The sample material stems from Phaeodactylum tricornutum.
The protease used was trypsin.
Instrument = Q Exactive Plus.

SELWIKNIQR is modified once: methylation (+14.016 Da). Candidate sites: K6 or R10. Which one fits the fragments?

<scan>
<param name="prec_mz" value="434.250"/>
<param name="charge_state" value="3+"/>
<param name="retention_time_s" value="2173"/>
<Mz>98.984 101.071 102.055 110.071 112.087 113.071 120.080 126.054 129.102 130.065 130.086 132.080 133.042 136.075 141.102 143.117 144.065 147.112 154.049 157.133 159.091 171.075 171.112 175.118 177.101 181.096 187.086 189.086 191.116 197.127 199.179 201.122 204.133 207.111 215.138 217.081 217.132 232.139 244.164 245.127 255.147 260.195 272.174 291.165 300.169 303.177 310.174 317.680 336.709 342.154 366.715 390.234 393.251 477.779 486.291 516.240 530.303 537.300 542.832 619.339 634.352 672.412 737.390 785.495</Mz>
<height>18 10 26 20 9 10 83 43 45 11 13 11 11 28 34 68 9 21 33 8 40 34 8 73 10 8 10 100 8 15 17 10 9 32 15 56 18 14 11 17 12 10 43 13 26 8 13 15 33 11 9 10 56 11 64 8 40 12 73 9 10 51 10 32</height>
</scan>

The site is K6: SELWIK(me)NIQR. The ion evidence from y1 at 175.118, y2 at 303.177 and y4 at 530.303 matches a modified K6 and not a modification on R10.

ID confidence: probable
Peak annotations:
mz,ion
101.071,imm. Q
102.055,imm. E
112.087,imm. R-NH3
159.091,imm. W
175.118,y1
189.086,a2
217.081,b2
272.174,internal LW-CO
300.169,internal LW
303.177,y2
336.709,y5 2+
393.251,y6 2+
477.779,y7-NH3 2+
486.291,y7 2+
516.240,b4
530.303,y4
542.832,y8 2+
672.412,y5
785.495,y6